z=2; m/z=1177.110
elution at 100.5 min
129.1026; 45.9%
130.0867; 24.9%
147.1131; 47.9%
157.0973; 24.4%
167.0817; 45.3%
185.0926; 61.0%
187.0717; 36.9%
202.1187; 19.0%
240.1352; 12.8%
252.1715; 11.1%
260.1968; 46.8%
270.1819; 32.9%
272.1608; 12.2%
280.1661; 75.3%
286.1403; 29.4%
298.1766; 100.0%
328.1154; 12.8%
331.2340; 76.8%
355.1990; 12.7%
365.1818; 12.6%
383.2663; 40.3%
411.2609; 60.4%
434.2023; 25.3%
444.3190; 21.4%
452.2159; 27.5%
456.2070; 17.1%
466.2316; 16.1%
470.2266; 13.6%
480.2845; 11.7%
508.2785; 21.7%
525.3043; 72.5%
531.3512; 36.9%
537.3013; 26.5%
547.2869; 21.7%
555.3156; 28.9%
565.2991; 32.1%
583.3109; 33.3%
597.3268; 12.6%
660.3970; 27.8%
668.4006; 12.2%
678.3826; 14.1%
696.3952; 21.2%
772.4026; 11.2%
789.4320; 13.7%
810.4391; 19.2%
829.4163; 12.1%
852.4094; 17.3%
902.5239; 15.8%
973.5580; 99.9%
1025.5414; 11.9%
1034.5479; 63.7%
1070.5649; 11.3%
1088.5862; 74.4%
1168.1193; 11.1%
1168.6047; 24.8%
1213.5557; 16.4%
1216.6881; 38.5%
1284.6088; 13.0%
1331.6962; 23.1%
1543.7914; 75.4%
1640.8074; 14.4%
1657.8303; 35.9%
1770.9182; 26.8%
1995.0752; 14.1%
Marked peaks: y1 +K at 147.11, y2 +L at 260.20, y3 +A at 331.23, y4 +I at 444.32, y5 +S at 531.35, y6 +E at 660.40, y7 +E at 789.43, y8 +L at 902.52, y9 +A at 973.56, y10 +N[Deamidated] at 1088.59, y11 +K at 1216.69, y12 +D at 1331.70, y14 +PD at 1543.79, y14²⁺ at 772.40, y15 +N at 1657.83, y15²⁺ at 829.42, y16 +I at 1770.92, y19²⁺ +PSI at 1034.55, b2 +EG at 187.07, b3 +V at 286.14, b5 +PS at 470.23, b6 +I at 583.31, b7 +I at 696.40, b8 +N at 810.44, y1-H2O at 129.10, y1-NH3 at 130.09, y10-H2O at 1070.56, y15-NH3 at 1640.81, y19-H2O²⁺ at 1025.54, b4-H2O at 365.18, b5-H2O at 452.22, b6-H2O at 565.30, b7-H2O at 678.38, a6 at 555.32, a7 at 668.40, precursor-H2O²⁺ at 1168.12, precursor-NH3²⁺ at 1168.60, int. GV at 157.10, int. PS-H2O at 167.08, int. PS at 185.09, int. SIA at 272.16, int. PSI-H2O at 280.17, int. PSI at 298.18, int. PDD at 328.12, int. PSII at 411.26, int. PDDK at 456.21, int. PSIIN at 525.30
Assignment: EGVPSIINPDDKN[Deamidated]ALEESIALK - 99%
Formula: C102H169N25O38 | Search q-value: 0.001

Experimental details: Conditions of this sample: organism: Clostridium kluyveri-dominated enrichment culture; material: cell pellet; medium: mineral medium. Digested with trypsin. The instrument in this experiment was Q Exactive; ions were fragmented by HCD.